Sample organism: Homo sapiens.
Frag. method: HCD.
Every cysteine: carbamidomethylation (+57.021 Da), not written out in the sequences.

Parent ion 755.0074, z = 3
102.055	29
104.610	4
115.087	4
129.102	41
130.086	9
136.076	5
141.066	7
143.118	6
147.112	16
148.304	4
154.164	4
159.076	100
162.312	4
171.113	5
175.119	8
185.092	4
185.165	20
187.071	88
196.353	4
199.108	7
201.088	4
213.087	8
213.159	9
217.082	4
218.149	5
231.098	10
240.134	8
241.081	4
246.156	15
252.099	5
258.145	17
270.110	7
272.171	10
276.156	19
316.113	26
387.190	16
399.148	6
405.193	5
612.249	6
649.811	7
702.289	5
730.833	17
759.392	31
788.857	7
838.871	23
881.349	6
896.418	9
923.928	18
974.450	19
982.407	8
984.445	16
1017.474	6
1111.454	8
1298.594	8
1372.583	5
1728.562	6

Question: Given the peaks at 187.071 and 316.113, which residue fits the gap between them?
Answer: The match is glutamate (E): gap 129.042, residue mass 129.043.

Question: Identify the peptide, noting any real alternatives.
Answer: DAETGLTDGEEKEEPKEEEK, probability 99%

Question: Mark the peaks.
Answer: 102.055 [immonium E], 129.102 [y1-H2O], 130.086 [y1-NH3], 143.118 [int(GL-CO)], 147.112 [y1], 159.076 [a2], 171.113 [int(GL)], 187.071 [b2], 201.088 [int(AE)], 213.087 [int(ET-H2O)], 217.082 [int(TD)], 231.098 [int(ET)], 258.145 [y2-H2O], 276.156 [y2], 316.113 [b3], 387.190 [y3-H2O], 399.148 [b4-H2O], 405.193 [y3], 730.833 [y12 2+], 759.392 [y6], 838.871 [y14 2+], 923.928 [y16 2+], 974.450 [y17 2+], 1017.474 [y8]

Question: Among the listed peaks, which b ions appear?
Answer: b2 and b3.

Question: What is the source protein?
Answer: Synaptotagmin-1 (SYT1, P21579), residues 123 to 142.